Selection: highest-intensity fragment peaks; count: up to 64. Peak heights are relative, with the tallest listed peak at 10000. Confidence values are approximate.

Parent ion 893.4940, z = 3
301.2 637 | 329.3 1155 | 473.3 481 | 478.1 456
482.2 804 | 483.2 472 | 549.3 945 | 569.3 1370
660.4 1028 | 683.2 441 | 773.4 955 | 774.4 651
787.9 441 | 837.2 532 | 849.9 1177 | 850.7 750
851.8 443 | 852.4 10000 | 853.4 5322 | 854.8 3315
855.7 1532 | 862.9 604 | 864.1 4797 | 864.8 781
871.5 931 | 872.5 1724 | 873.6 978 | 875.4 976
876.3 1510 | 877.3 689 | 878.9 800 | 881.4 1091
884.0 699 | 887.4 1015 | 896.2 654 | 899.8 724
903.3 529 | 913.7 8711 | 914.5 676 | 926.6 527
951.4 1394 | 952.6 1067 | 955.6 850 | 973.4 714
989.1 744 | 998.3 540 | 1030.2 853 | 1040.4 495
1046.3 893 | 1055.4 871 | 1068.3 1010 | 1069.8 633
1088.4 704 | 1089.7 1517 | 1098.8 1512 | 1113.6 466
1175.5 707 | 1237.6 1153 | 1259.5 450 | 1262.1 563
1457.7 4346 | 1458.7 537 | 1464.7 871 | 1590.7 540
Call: (+229.16)-ETSLIVTIQGSGSSHVPSVSPPIR isolated at M+1 (probable, 90%)
Elemental formula: C114[13C]4H198N31[15N]O38 | Calculated mass: 2676.4649 Da | Intensity explained: 59% | Species: Homo sapiens | Precursor neutral mass: 2677.460 Da (M+1 peak) | Order not fixed by the main ion series: E1-L4, I8-S13, S14-H15, P17-V19, P21-R24
Matched peaks: y4 at 482.2, y5 at 569.3, b4 at 660.4, b5 at 773.4, y8 at 852.4, y8 isotope at 853.4, b15-H2O^2 at 854.8, b15^2 at 864.1, b6 at 872.5, b6 isotope at 873.6, parent-H2O^3 at 887.4, y18^2 at 903.3, b16^2 at 913.7, y9 at 951.4, y9 isotope at 952.6, b7-H2O at 955.6, b7 at 973.4, b19-H2O^2 at 1046.3, b19^2 at 1055.4, b20-H2O^2 at 1089.7, b20^2 at 1098.8, y11 at 1175.5

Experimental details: Sample from Homo sapiens. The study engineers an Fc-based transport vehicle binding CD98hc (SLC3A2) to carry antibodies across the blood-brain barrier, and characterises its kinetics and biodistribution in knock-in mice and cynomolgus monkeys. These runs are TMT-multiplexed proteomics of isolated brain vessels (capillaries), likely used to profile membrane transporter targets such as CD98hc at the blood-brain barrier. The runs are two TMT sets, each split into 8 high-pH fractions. Brain capillaries lysed in DDM buffer, sonicated, reduced/alkylated, TCA-precipitated, LysC/trypsin digested, TMT 10-plex labelled, pooled, high-pH reversed-phase fractionated into 8 fractions; LC-MS2/MS3 on Orbitrap Fusion. The peptides come from proteins digested with trypsin. The instrument was Orbitrap Fusion, and the fragmentation method was CID. The fragment scans are low resolution (about ±0.5 m/z).